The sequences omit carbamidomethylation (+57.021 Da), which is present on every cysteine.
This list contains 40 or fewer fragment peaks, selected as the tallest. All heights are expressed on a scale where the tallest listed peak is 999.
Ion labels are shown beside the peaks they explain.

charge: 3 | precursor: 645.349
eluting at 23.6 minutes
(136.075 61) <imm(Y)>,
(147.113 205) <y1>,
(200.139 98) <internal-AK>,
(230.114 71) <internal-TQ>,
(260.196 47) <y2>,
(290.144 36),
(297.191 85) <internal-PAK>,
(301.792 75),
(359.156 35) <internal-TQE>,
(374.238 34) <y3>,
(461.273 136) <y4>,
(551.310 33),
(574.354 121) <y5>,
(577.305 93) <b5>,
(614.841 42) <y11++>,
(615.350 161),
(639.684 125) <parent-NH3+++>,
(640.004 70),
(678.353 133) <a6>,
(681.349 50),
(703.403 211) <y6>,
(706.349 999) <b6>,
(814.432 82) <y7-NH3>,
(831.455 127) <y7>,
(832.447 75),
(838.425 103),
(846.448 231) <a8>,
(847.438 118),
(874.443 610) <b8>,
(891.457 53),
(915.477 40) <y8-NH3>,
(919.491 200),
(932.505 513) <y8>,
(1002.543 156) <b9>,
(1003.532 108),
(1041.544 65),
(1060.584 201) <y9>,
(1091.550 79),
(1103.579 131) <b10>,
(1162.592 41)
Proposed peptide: SRYLGEPAKTQEISNLK (0.99)
Modified residues: none
Formula: C84H140N24O28
Monoisotopic mass: 1933.0269 Da
Share of listed intensity explained: 78%
Bonds covered: 11 of 16

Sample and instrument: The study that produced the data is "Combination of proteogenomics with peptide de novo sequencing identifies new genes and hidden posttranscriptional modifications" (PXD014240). Sample from Sordaria macrospora. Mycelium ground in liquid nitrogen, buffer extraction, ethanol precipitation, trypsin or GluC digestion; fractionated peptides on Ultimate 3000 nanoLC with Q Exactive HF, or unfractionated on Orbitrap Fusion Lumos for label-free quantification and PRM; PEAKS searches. The sample: strain: R19027 (wild type); genotype: wild type; genome: PRJNA391581; material: mycelium; time: 7 days; medium: BMM liquid medium; method: trypsin digestion, pH 8. Protease for the digest: trypsin.